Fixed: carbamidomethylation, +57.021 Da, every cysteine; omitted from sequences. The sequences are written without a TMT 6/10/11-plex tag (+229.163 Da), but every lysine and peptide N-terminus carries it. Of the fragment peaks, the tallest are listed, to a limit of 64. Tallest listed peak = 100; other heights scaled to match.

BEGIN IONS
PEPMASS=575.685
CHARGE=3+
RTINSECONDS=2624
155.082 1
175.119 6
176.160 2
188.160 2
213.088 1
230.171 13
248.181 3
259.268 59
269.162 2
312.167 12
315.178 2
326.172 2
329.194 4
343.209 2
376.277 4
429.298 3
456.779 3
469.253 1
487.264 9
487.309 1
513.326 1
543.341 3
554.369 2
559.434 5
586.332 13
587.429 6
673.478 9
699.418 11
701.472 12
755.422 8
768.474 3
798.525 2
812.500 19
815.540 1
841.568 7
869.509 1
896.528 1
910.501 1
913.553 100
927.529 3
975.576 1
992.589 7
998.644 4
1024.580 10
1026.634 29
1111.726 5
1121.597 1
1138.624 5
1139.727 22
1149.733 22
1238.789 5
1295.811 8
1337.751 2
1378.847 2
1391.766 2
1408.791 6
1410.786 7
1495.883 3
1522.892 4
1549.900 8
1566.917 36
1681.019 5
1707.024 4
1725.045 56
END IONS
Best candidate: WILRDIHWK
Confidence: high
Modified residues: only the fixed ones; Formula: C78[13C]8H131N19[15N]2O16; Calculated monoisotopic mass: 1724.0292 Da; Backbone bonds with an ion: 4 of 8; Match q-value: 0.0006
Matched peaks:
mz,ion
230.171,whole tag
376.277,y1
699.418,y3
798.525,b4
812.500,y4
896.528,b5-NH3
910.501,y5-NH3
913.553,b5
927.529,y5
998.644,a6
1026.634,b6
1725.045,precursor

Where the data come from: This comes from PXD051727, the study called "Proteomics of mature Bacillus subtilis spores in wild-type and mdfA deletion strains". Sampled organism(s): Bacillus subtilis PY79. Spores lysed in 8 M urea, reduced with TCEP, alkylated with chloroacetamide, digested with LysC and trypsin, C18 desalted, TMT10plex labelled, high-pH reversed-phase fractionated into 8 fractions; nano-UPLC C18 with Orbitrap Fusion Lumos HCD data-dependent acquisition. Recorded for this sample: strain: PY79; material: mature spores; extract: high pH reversed-phase peptide fraction; fraction: 6. Peptides were generated by digestion with trypsin.